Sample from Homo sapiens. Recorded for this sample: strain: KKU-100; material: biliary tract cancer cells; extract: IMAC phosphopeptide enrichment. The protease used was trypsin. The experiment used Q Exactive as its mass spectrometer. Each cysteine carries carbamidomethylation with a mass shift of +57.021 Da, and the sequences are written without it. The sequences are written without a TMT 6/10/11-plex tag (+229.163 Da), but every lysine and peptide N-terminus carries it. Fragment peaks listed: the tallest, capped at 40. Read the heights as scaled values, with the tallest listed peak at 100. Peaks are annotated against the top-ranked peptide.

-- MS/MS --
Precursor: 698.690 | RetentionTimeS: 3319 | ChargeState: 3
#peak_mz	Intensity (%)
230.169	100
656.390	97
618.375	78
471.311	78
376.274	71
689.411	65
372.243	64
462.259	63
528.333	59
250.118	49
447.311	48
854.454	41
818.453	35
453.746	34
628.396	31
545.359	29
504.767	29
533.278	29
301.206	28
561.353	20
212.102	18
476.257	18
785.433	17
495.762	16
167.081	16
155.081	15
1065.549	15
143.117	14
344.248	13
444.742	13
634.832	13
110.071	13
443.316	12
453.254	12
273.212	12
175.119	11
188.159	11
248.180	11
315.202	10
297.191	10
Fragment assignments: 376.274 = y1+ +K, 447.311 = y2+ +A, 561.353 = y3+ +N, 618.375 = y4+ +G, 689.411 = y5+ +A, 818.453 = y6+ +E, 301.206 = b1+ +A, 372.243 = b2+ +A, 471.311 = b3+ +V, 528.333 = b4+ +G, 656.390 = b5+ +Q, 785.433 = b6+ +E, 854.454 = b7-H3PO4+, 1065.549 = b10-H3PO4+, 273.212 = a1+, 344.248 = a2+, 443.316 = a3+, 628.396 = a5+, 155.081 = internal PG, 212.102 = internal PGG, 230.169 = intact tag
Plausible peptides: {"AAVGQES[Phospho]PGGLEAGNAK": "99%"}
PTMs: phosphorylation on S7 | Calculated mass: 2093.0560 Da | Matched intensity: 70% | Bond coverage: 12 of 16 | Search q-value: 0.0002 | Protein: Sister chromatid cohesion protein PDS5 homolog A (PDS5A, Q29RF7) | Residues: 1299-1315 | Protein's organism: Homo sapiens | Measured neutral mass: 2093.048 Da